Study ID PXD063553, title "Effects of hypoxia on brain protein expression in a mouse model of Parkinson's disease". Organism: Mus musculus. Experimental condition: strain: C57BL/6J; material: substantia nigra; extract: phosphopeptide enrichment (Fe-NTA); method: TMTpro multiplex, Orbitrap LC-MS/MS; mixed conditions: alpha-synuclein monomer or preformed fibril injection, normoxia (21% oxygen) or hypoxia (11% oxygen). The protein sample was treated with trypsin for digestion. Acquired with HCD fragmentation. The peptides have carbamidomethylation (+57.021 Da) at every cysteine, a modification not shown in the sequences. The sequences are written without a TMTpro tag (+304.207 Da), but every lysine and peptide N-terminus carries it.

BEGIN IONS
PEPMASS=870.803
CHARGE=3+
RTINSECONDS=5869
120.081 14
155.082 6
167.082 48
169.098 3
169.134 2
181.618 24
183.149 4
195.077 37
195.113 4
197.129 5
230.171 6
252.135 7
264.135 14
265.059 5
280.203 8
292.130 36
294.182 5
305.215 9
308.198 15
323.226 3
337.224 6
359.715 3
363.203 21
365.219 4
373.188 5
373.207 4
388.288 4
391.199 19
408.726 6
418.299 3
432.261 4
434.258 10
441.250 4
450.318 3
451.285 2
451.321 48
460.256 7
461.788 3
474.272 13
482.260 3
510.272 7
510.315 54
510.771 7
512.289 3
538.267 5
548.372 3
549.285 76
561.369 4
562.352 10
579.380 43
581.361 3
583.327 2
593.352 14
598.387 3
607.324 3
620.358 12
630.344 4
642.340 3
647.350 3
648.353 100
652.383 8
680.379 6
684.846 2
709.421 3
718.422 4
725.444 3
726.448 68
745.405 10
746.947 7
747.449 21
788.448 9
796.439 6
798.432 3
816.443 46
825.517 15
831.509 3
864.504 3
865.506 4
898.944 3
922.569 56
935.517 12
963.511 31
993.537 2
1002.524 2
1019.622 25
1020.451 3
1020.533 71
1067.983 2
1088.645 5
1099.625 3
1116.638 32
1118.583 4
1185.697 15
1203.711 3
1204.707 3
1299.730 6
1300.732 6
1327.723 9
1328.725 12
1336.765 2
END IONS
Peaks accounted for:
120.081  F immonium
155.082  int(GP)
169.098  int(PA)
169.134  int(VP-CO)
195.113  int(PP)
197.129  int(VP)
252.135  int(GPP)
265.059  int(PS[Phospho])
294.182  int(PPV)
305.215  cleaved tag
308.198  int(PPL)
365.219  int(GPPL)
373.188  int(PAFG)
434.258  b1
441.250  int(PPVF)
451.321  y1
461.788  y5^2
510.315  y6^2
549.285  b2
561.369  y2-H2O
562.352  y2-NH3
579.380  y2
593.352  y8-H3PO4^2
620.358  a3
630.344  b3-H2O
642.340  y8^2
648.353  b3
709.421  y3-NH3
726.448  y3
745.405  b4
746.947  y11-H3PO4^2
788.448  a5
798.432  b5-H2O
816.443  b5
825.517  y4
922.569  y5
935.517  a6
963.511  b6
1002.524  b7-H2O
1019.622  y6
1020.533  b7
1088.645  y7-H3PO4
1185.697  y8-H3PO4
1299.730  a10
1300.732  a10 M+1
1327.723  b10
1328.725  b10 M+1
Candidates:
* EDVPAFGPPLPS[Phospho]PPVFQK, probability 99%
Modifications: phosphorylation on S12; Bond coverage: 14 of 17; From protein: Rap1 GTPase-activating protein 2 (Rap1gap2, Q5SVL6); Residues: 388-405; Protein's organism: Mus musculus; Precursor neutral mass: 2609.387 Da